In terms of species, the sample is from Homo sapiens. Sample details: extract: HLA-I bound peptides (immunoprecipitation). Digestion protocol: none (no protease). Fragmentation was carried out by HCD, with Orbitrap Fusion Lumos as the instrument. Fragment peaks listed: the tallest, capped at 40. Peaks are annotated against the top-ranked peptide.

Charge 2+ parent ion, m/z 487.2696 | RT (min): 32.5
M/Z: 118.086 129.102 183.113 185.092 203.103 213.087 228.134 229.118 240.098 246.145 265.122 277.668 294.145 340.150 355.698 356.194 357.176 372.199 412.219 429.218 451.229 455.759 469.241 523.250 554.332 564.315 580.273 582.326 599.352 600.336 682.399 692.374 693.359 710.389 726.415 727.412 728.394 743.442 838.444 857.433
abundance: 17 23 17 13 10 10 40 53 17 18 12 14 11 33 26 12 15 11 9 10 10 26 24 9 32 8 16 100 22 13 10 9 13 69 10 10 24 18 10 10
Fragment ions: y1+ at 118.086, a2+ at 203.103, b2-H2O+ at 213.087, y2-H2O+ at 228.134, y2-NH3+ at 229.118, y2+ at 246.145, b7-H2O++ at 355.698, y3-H2O+ at 356.194, y3-NH3+ at 357.176, b4-H2O+ at 412.219, b5-H2O+ at 469.241, b6-H2O+ at 582.326, b6+ at 600.336, b7-H2O+ at 710.389, y7-NH3+ at 726.415, b7+ at 728.394, y7+ at 743.442, b8-H2O+ at 838.444
Candidates:
1. ETAKGIQQV (secure)
Chemical formula: C41H72N12O15 | Theoretical neutral mass: 972.5240 Da | Mass error: +0.7 ppm | Explained intensity: 59% | Bond coverage: 4 of 8 | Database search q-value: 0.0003 | Species: Homo sapiens | Observed mass: 972.525 Da